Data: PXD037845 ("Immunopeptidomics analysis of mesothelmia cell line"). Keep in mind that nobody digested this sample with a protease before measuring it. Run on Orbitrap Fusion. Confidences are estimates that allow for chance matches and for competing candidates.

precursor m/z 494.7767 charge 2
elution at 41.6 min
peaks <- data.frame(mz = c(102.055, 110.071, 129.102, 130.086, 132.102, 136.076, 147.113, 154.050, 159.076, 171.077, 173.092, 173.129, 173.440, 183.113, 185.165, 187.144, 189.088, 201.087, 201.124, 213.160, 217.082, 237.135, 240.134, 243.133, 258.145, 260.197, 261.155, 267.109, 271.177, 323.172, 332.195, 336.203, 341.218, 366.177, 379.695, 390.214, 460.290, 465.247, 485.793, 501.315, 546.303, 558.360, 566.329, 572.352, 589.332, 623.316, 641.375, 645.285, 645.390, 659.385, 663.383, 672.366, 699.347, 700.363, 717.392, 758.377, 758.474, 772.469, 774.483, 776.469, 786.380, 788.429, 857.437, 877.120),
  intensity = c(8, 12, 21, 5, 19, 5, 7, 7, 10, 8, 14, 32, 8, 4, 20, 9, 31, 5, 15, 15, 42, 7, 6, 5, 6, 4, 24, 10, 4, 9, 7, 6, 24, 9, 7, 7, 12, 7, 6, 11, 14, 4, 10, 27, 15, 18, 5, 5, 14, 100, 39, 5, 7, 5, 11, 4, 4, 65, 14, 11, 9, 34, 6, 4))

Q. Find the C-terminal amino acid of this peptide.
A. L/I, leucine or isoleucine.

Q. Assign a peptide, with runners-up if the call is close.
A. SELSAVNRL - firm, 99%

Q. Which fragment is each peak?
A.
| m/z | ion |
|---|---|
| 659.385 | y6 |
| 772.469 | y7 |
| 217.082 | b2 |
| 189.088 | a2 |
| 572.352 | y5 |
| 132.102 | y1 |
| 501.315 | y4 |
| 102.055 | imm E |
| 240.134 | SAV-H2O internal |
| 258.145 | SAV internal |
| 641.375 | y6-H2O |
| 271.177 | y2-NH3 |